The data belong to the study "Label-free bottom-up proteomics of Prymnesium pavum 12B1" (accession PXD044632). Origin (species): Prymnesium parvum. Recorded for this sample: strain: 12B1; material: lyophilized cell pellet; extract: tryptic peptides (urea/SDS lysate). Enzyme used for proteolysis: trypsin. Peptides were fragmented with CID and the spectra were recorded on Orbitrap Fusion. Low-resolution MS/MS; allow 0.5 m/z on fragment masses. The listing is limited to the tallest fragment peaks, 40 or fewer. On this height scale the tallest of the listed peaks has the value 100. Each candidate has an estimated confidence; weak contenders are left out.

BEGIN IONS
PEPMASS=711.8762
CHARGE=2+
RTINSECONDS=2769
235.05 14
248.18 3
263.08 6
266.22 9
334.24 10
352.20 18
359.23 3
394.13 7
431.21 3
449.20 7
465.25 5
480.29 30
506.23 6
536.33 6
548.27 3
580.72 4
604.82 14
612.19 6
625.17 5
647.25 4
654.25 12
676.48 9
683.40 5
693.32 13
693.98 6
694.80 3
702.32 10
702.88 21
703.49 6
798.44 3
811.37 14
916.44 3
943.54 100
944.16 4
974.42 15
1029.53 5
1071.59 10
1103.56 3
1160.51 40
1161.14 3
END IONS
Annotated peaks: y(8) 943.54, b(4) 480.29, precursor-H2O^2 702.88, b(3) 352.20, y(10)^2 604.82, y(11)^2 654.25, b(3)-H2O 334.24, y(9) 1071.59, y(9)^2 536.33, y(3) 359.23
Call: DVHKPQVMEALR
Confidence: 0.99
Could also be: -
Monoisotopic mass: 1421.7449 Da
Share of listed intensity explained: 50%
Bond coverage: 5 of 11
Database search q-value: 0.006
From protein: Ribosomal protein L10e/L16 domain-containing protein (AB1Y20_003909, A0AB34J8C3)
Position in protein: 142-153
Organism: Prymnesium parvum
Precursor neutral mass: 1421.738 Da
Stretches of unproven order: P5-E9, A10-R12